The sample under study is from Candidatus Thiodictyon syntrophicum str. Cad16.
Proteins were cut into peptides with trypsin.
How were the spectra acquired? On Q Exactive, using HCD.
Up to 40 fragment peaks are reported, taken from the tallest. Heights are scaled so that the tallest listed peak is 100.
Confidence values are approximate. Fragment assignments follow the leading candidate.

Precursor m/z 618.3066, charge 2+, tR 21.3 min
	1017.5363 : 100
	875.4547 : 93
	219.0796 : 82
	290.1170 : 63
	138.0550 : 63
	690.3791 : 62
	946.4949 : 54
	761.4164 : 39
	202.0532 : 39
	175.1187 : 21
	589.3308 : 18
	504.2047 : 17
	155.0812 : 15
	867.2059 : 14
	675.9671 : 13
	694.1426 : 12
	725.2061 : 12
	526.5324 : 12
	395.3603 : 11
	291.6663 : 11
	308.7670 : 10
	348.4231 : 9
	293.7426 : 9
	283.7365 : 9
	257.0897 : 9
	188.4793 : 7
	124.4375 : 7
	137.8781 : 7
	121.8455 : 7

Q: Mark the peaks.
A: 155.0812: b2-CH4SO, 175.1187: y1, 219.0796: b2, 290.1170: b3, 589.3308: y5, 690.3791: y6, 761.4164: y7, 875.4547: y8, 946.4949: y9, 1017.5363: y10

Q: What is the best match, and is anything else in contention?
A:
- AM[Oxidation]AANATATLER - 99%